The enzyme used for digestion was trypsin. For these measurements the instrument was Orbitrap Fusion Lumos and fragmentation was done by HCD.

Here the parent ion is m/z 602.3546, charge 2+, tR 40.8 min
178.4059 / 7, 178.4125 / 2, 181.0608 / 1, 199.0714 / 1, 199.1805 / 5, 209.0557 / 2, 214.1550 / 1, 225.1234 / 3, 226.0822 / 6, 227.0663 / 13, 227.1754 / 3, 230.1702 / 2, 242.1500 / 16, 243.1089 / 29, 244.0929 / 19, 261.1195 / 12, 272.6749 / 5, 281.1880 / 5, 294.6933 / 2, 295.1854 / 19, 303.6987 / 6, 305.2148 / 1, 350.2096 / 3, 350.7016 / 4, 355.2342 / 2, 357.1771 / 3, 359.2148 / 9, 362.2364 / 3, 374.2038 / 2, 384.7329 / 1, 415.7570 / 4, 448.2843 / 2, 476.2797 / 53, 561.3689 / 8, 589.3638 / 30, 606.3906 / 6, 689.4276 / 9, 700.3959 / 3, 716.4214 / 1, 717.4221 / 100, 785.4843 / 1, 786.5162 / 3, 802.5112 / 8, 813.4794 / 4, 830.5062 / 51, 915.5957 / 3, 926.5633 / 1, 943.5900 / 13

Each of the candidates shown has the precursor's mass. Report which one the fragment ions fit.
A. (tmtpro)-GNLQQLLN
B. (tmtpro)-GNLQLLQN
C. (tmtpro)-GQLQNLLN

Candidate B, (tmtpro)-GNLQLLQN.

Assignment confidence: near certain
Fragment assignments: 199.1805 = internal LL-CO, 214.1550 = internal LQ-CO, 227.1754 = internal LL, 242.1500 = internal LQ, 243.1089 = y2-H2O, 244.0929 = y2-NH3, 261.1195 = y2, 305.2148 = whole tag, 355.2342 = internal LQL, 357.1771 = y3-NH3, 362.2364 = b1, 374.2038 = y3, 448.2843 = a2, 476.2797 = b2, 561.3689 = a3, 589.3638 = b3, 689.4276 = a4, 700.3959 = b4-NH3, 717.4221 = b4, 802.5112 = a5, 813.4794 = b5-NH3, 830.5062 = b5, 915.5957 = a6, 926.5633 = b6-NH3, 943.5900 = b6